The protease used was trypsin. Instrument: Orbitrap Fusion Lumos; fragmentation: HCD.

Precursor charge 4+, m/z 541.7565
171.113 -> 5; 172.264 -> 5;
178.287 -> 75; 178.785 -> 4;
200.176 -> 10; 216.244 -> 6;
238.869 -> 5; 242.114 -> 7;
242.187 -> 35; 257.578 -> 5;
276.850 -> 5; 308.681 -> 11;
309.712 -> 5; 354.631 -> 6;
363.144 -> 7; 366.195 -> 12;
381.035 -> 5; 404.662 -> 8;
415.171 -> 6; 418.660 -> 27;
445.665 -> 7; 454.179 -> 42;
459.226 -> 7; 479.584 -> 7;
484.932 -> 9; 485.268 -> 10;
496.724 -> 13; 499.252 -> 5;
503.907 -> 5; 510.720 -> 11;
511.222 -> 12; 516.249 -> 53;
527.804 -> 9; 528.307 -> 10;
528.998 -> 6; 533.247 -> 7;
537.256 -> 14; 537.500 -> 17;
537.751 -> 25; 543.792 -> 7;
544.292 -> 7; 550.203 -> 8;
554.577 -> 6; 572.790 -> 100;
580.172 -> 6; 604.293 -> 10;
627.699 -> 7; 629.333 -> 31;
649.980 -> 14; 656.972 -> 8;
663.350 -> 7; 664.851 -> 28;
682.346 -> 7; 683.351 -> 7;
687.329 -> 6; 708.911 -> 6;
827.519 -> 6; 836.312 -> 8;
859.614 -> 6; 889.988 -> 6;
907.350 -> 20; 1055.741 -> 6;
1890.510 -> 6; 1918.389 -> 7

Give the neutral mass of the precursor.
Computed: 2162.997 Da. Method: (m/z − 1.00728) × 4.

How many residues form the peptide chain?
It has 19 residues.

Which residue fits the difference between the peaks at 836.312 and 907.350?
A difference of 71.038 is observed; it matches alanine (A), residue mass 71.037.

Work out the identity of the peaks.
572.790 y10++
516.249 y9++
454.179 b8++
629.333 y11++
664.851 y12++
418.660 b7++
537.751 p-NH3++++ M+1
907.350 b8
537.500 p-NH3++++
537.256 p-H2O++++
649.980 y17+++
366.195 y6++
511.222 b9++ M+1
510.720 b9++
308.681 y5++
604.293 y16+++
836.312 b7
459.226 y8++
445.665 b8-NH3++
354.631 b6++

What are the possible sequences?
SEHHC[+57.0215]GQAIINADDEVGRR
Match probability: 99%

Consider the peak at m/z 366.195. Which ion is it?
m/z 366.195 is due to y6++, that is, the last 6 residues (DEVGRR), charge 2+.

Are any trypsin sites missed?
1 found, after R18.

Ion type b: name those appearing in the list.
b6, b7, b8 and b9.

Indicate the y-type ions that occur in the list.
y5, y6, y8, y9, y10, y11, y12, y16 and y17.